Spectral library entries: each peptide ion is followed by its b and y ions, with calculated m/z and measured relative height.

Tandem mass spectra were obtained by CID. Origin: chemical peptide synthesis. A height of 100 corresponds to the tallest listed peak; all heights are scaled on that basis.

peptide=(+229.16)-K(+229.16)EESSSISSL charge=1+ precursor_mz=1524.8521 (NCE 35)
587.428|31 <b1>
716.471|39 <b2>
845.513|57 <b3>
932.545|26 <b4>
1019.577|34 <b5>
1106.609|78 <b6>
1219.693|100 <b7>
1306.725|60 <b8>
1393.757|40 <b9>

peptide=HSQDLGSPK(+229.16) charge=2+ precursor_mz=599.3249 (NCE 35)
225.098|22 <b2>
353.157|5 <b3>
365.737|2 <y5^2>
376.276|22 <y1>
411.691|1 <b8^2>
468.184|32 <b4>
473.328|98 <y2>
487.279|5 <y7^2>
530.795|8 <y8^2>
560.361|36 <y3>
581.268|100 <b5>
617.382|90 <y4>
638.289|14 <b6>
725.321|38 <b7>
730.466|47 <y5>
822.374|5 <b8>
845.493|31 <y6>
973.552|35 <y7>
1060.584|14 <y8>

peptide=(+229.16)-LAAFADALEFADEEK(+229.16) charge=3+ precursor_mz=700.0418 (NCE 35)
253.163|4 <y2^2>
343.254|10 <b1>
375.198|5 <y4^2>
376.276|100 <y1>
414.291|3 <b2>
484.250|12 <y6^2>
485.328|10 <b3>
505.318|49 <y2>
548.772|5 <y7^2>
605.314|7 <y8^2>
632.397|15 <b4>
634.361|25 <y3>
640.832|23 <y9^2>
733.864|5 <y11^2>
749.388|32 <y4>
807.398|5 <y12^2>
818.461|4 <b6>
820.425|16 <y5>
878.436|3 <y14^2>
889.498|15 <b7>
967.493|15 <y6>
1002.582|14 <b8>
1096.536|3 <y7>
1131.625|23 <b9>
1278.693|7 <b10>
1349.730|5 <b11>

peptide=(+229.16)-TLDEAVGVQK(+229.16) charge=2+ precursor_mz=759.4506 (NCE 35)
331.218|11 <b1>
376.276|23 <y1>
444.302|11 <b2>
504.334|31 <y2>
559.329|100 <b3>
594.345|1 <y9^2>
603.403|12 <y3>
660.424|68 <y4>
688.371|41 <b4>
830.530|35 <y6>
858.477|42 <b6>
915.498|17 <b7>
959.572|74 <y7>
1014.567|21 <b8>
1074.599|20 <y8>
1142.625|10 <b9>
1187.683|12 <y9>

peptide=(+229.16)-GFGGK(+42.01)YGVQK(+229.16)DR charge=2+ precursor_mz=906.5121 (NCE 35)
287.192|2 <b1>
434.260|7 <b2>
491.282|4 <b3>
548.303|4 <b4>
632.864|2 <y8^2>
647.404|5 <y3>
661.375|1 <y9^2>
689.886|8 <y10^2>
718.409|17 <b5>
761.943|5 <b10^2>
763.420|7 <y11^2>
775.462|9 <y4>
819.456|99 <b11^2>
874.531|100 <y5>
881.472|13 <b6>
931.552|13 <y6>
938.493|8 <b7>
1037.562|10 <b8>
1094.616|14 <y7>
1165.620|6 <b9>
1264.721|3 <y8>
1321.743|6 <y9>
1378.764|9 <y10>
1522.878|3 <b10>
1525.832|4 <y11>
1637.905|46 <b11>

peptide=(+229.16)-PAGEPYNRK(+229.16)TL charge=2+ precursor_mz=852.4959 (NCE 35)
327.223|1 <b1>
398.260|19 <b2>
455.282|18 <b3>
557.796|12 <b8^2>
560.837|25 <y7^2>
584.324|91 <b4>
590.407|13 <y3>
625.359|2 <y8^2>
653.869|6 <y9^2>
681.377|4 <b5>
736.425|19 <b9^2>
746.509|10 <y4>
786.949|56 <b10^2>
844.440|74 <b6>
860.552|4 <y5>
958.483|7 <b7>
1023.615|2 <y6>
1114.584|8 <b8>
1120.668|100 <y7>
1249.710|5 <y8>
1306.732|18 <y9>
1377.769|7 <y10>

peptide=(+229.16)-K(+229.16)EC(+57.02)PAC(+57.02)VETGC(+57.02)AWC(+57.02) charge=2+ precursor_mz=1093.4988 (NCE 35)
365.128|4 <y2>
436.165|1 <y3>
587.428|12 <b1>
596.196|2 <y4>
652.349|8 <b7^2>
653.217|6 <y5>
716.471|33 <b2>
754.265|7 <y6>
767.394|20 <b9^2>
795.905|22 <b10^2>
875.920|50 <b11^2>
876.501|40 <b3>
883.307|5 <y7>
911.439|83 <b12^2>
973.554|7 <b4>
982.376|25 <y8>
1004.478|100 <b13^2>
1044.591|25 <b5>
1142.406|2 <y9>
1204.622|12 <b6>
1213.443|2 <y10>
1303.690|25 <b7>
1310.496|8 <y11>
1432.733|32 <b8>
1470.527|3 <y12>
1533.781|11 <b9>
1590.802|6 <b10>
1599.569|2 <y13>
1750.833|4 <b11>
1821.870|7 <b12>

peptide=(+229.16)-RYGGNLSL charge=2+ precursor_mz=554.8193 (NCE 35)
219.134|15 <y2>
332.218|4 <y3>
386.271|7 <b1>
389.214|55 <b5^2>
446.261|56 <y4>
489.272|100 <b7^2>
503.282|2 <y5>
549.335|5 <b2>
606.356|16 <b3>
663.378|3 <b4>
723.367|2 <y7>
777.421|17 <b5>
890.505|17 <b6>
977.537|5 <b7>

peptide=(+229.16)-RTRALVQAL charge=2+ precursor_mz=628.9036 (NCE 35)
331.198|2 <y3>
357.732|5 <b4^2>
386.271|11 <b1>
414.274|9 <b5^2>
463.809|11 <b6^2>
527.838|75 <b7^2>
543.350|9 <y5>
563.356|100 <b8^2>
614.387|2 <y6>
643.420|7 <b3>
770.488|7 <y7>
827.541|2 <b5>
871.536|25 <y8>

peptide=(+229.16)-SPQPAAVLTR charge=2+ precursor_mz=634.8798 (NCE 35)
276.167|1 <y2>
317.202|42 <b1>
389.251|2 <y3>
476.782|1 <y9^2>
488.319|3 <y4>
542.314|23 <b3>
559.356|2 <y5>
710.403|5 <b5>
727.446|32 <y7>
781.441|18 <b6>
855.505|2 <y8>
880.509|21 <b7>
952.557|100 <y9>
993.593|9 <b8>
1094.641|10 <b9>